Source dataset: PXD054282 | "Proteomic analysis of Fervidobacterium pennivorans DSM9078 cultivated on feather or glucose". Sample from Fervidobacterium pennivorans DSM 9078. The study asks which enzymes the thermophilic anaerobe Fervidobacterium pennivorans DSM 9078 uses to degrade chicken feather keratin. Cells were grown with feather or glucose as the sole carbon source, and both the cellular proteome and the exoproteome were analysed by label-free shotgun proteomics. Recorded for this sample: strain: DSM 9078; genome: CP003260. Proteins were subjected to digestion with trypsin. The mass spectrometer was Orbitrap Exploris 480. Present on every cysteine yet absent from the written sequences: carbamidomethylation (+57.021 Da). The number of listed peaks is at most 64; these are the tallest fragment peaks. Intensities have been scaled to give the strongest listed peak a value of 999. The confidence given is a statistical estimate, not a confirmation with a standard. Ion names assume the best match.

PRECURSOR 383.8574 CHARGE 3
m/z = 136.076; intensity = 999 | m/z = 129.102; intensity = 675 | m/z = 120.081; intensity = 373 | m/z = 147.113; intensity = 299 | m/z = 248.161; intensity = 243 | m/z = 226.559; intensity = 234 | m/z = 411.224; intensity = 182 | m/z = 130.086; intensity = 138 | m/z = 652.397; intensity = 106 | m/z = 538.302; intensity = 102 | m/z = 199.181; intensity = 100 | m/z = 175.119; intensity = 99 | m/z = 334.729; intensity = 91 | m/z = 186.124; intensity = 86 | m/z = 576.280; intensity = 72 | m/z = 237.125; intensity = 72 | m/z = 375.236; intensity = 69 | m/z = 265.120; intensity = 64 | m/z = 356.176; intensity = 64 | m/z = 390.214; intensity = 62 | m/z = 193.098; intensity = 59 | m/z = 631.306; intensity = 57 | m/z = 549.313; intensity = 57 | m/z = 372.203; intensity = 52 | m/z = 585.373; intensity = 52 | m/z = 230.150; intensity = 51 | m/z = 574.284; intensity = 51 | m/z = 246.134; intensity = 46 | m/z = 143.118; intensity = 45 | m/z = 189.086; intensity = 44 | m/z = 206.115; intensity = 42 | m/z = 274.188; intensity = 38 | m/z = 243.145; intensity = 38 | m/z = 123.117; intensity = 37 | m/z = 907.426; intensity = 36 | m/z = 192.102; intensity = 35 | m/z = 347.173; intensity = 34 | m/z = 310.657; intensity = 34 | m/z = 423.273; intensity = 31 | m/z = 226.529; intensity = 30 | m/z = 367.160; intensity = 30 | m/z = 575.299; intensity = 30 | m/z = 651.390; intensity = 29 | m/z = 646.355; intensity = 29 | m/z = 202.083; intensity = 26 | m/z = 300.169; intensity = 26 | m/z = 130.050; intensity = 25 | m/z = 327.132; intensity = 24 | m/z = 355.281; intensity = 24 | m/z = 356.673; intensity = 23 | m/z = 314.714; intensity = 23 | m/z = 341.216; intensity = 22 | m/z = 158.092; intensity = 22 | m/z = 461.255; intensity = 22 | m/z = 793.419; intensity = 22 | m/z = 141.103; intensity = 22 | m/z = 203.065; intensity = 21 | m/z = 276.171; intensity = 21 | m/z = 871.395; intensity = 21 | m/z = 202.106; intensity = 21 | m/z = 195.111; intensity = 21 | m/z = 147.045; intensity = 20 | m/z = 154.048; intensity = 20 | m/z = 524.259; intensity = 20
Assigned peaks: y(1) at 147.113; y(2) at 248.161; y(3) at 411.224; y(3)^2 at 206.115; y(4) at 574.284; y(5) at 631.306; y(7) at 907.426; b(3) at 243.145; b(4) at 390.214; b(6) at 576.280; y(1)-H2O at 129.102; y(1)-NH3 at 130.086; y(2)-H2O at 230.150; b(4)-H2O at 372.203; internal GK at 186.124; internal YT-CO at 237.125; internal YT at 265.120; internal KF at 276.171; internal YY at 327.132; F immonium at 120.081; Y immonium at 136.076
Best hit: GGKFEGYYTK - 0.99
Modified residues: none
Elemental formula: C54H76N12O16
Intensity explained: 65%
Bond coverage: 7 of 9
From protein: Acetamidase/formamidase (Ferpe_0733, H9UBG0)
Residues the ladder does not order: G1-K3